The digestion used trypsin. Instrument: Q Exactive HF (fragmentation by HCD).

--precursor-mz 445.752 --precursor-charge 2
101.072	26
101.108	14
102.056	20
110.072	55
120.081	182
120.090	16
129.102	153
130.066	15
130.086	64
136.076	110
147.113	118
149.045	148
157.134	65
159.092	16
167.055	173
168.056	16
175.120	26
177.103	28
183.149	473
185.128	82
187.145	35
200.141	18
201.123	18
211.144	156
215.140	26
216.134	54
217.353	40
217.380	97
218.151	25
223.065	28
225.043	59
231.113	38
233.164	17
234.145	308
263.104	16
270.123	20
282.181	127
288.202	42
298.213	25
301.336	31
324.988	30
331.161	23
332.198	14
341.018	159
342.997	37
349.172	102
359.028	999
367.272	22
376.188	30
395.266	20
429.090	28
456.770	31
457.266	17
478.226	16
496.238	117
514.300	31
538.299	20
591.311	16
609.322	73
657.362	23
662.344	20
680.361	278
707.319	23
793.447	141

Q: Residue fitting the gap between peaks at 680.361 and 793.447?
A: Spacing 113.086 -> leucine or isoleucine (L/I), residue mass 113.084.

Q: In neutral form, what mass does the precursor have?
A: Subtract 1.00728 from the m/z and multiply the result by 2: 889.489 Da.

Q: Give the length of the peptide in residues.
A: Its length is 8 residues.

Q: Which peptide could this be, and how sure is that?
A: PLALFDSK
Posterior probability: 99%

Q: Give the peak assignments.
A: [(183.149, "a2"), (234.145, "y2"), (680.361, "y6"), (120.081, "immonium F"), (211.144, "b2"), (129.102, "y1-18"), (793.447, "y7"), (282.181, "b3"), (147.113, "y1"), (496.238, "y4"), (349.172, "y3"), (185.128, "internal LA"), (609.322, "y5"), (157.134, "internal LA-28"), (130.086, "y1-17"), (216.134, "y2-18"), (376.188, "internal LFD"), (298.213, "internal LAL"), (657.362, "b6"), (331.161, "y3-18"), (367.272, "a4"), (662.344, "y6-18"), (395.266, "b4"), (478.226, "y4-18"), (591.311, "y5-18"), (263.104, "internal FD"), (101.108, "immonium K"), (332.198, "internal ALF")]

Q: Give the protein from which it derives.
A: Rab3 GTPase-activating protein non-catalytic subunit (Rab3gap2, Q8BMG7), residues 1156 to 1163.